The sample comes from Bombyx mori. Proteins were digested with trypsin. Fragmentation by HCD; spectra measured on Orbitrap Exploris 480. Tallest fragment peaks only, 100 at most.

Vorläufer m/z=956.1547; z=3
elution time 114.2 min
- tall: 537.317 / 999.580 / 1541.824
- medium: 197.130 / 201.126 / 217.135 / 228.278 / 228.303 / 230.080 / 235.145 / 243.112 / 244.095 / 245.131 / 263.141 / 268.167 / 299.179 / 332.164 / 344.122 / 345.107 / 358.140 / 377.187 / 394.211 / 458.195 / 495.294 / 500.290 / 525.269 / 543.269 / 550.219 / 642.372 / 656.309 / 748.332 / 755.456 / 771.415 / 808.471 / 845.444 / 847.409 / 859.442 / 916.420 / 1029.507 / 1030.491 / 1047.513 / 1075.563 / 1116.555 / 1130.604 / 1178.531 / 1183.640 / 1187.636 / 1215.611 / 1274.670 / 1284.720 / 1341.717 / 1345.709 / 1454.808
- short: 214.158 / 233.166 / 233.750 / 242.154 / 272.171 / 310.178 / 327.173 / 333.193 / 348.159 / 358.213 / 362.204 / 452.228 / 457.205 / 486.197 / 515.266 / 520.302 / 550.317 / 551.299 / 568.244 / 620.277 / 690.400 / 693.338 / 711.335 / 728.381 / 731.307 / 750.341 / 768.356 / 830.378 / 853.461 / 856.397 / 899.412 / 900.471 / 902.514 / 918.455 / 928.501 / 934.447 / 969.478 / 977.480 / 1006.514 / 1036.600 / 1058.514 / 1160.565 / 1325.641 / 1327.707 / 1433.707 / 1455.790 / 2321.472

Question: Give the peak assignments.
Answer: 310.18: y2 | 495.29: y3 | 642.37: y4 | 755.46: y5 | 902.51: y6 | 999.58: y7 | 500.29: y7 2+ | 1130.60: y8 | 1187.64: y9 | 1274.67: y10 | 1345.71: y11 | 1541.82: y13 | 771.42: y13 2+ | 263.14: b2 | 377.19: b3 | 620.28: b5 | 748.33: b6 | 847.41: b7 | 934.45: b8 | 1047.51: b9 | 1178.53: b10 | 1325.64: b11 | 1327.71: y11-H2O | 245.13: b2-H2O | 731.31: b6-NH3 | 830.38: b7-NH3 | 916.42: b8-H2O | 1029.51: b9-H2O | 1030.49: b9-NH3 | 1160.57: b10-H2O | 235.15: a2 | 268.17: internal-PVA | 332.16: internal-SIM | 358.14: internal-NQD | 358.21: internal-PFI | 486.20: internal-NQDQ | 690.40: internal-PFIFK[+57.0215] | 853.46: internal-PFIFK[+57.0215]Y

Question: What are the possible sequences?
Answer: VYNQDQVSIMFPVASGMPFIFK[+57.0215]YK
Conf.: 90%

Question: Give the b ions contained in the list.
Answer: b2, b3, b5, b6, b7, b8, b9, b10 and b11.

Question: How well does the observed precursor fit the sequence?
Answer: Computed m/z 956.1484, giving +6.6 ppm error.